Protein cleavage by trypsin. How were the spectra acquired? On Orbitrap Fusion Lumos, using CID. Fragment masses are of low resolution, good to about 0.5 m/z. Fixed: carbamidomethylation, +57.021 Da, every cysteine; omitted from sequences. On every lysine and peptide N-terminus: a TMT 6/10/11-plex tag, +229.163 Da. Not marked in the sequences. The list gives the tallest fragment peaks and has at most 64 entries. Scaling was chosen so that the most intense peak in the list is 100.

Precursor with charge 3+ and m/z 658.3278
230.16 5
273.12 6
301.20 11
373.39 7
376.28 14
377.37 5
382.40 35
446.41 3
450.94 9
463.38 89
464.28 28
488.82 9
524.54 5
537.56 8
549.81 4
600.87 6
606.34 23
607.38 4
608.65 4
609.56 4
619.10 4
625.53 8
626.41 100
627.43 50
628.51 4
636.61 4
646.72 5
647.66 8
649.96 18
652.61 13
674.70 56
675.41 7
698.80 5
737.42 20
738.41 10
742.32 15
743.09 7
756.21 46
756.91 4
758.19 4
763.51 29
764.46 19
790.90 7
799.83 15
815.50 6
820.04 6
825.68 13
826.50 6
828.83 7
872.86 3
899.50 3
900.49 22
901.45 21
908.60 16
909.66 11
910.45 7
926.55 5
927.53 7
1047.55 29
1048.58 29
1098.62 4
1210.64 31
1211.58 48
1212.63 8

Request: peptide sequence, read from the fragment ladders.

The uncharged mass of the precursor at m/z 658.3278 (3+) is 1971.962 Da.

y series, reading in from the C-terminus, initial value water plus a proton (19.018):
y1 376.28: +357.26 = K(+229.16)
y2 463.38: +87.10 = S
y3 626.41: +163.03 = Y
y4 763.51: +137.10 = H
y5 926.55: +163.04 = Y
From the last y ion to the intact peptide (MH+): 1046.42 = a stretch that the mass alone does not identify

b fragments, read from the N-terminus, starting with one proton (1.007):
b ion 606.34: +605.33 = a stretch that the mass alone does not identify
b ion 737.42: +131.08 = M
b ion 900.49: +163.07 = Y
b ion 1047.55: +147.06 = F
b ion 1210.64: +163.09 = Y

That gives <605.33>MYFYHYSK; these steps do not settle the rest.

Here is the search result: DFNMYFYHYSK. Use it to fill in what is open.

605.33 = (+229.16)-DFN (calculated 605.301)
Total: 1971.960 Da calculated, 1971.962 Da from the precursor.

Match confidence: 99%
Fragment matches:
m/z 376.28: y1
m/z 382.40: y4(2+)
m/z 446.41: y2-NH3
m/z 450.94: b5(2+)
m/z 463.38: y2
m/z 464.28: y2 iso1
m/z 524.54: b6(2+)
m/z 537.56: y6(2+)
m/z 606.34: b3
m/z 607.38: b3 iso1
m/z 619.10: y7(2+)
m/z 626.41: y3
m/z 627.43: y3 iso1
m/z 652.61: precursor-H2O(3+)
m/z 674.70: b8(2+)
m/z 675.41: y8-H2O(2+)
m/z 737.42: b4
m/z 738.41: b4 iso1
m/z 756.21: b9(2+)
m/z 763.51: y4
m/z 764.46: y4 iso1
m/z 799.83: b10(2+)
m/z 900.49: b5
m/z 926.55: y5
m/z 1047.55: b6
m/z 1210.64: b7